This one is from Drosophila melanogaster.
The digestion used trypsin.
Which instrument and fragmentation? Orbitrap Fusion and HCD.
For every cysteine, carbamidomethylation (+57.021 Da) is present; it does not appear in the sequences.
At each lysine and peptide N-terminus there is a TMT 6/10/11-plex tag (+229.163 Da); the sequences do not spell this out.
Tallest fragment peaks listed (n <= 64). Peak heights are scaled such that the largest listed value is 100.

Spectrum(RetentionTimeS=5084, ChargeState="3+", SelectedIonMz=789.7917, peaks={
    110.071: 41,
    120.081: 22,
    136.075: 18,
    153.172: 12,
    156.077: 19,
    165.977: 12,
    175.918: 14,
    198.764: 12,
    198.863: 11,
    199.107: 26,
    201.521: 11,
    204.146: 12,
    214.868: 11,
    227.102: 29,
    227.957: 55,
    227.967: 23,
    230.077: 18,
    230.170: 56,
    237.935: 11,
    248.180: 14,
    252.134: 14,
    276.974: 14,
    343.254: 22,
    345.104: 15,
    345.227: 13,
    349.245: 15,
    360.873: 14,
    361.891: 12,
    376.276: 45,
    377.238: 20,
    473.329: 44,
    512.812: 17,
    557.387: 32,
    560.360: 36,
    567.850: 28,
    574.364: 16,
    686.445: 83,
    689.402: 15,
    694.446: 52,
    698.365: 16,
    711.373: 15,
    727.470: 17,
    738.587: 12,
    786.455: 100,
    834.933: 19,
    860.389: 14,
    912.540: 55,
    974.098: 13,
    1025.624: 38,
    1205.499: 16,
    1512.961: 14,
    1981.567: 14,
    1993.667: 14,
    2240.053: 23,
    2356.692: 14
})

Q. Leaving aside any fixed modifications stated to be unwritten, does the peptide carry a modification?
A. No, none.

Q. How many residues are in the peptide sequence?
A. Residue count: 18.

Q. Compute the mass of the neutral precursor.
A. 2366.353 Da = 3 × (m/z − 1.00728).

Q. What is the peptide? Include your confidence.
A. FPVLPEIPTASSLPESPK
Probability correct: 0.99

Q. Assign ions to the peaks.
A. {"120.081": "F immonium", "230.170": "intact tag", "349.245": "a1+", "376.276": "y1+", "377.238": "b1+", "473.329": "y2+", "560.360": "y3+", "686.445": "b4+", "689.402": "y4+", "786.455": "y5+", "912.540": "b6+", "1025.624": "b7+"}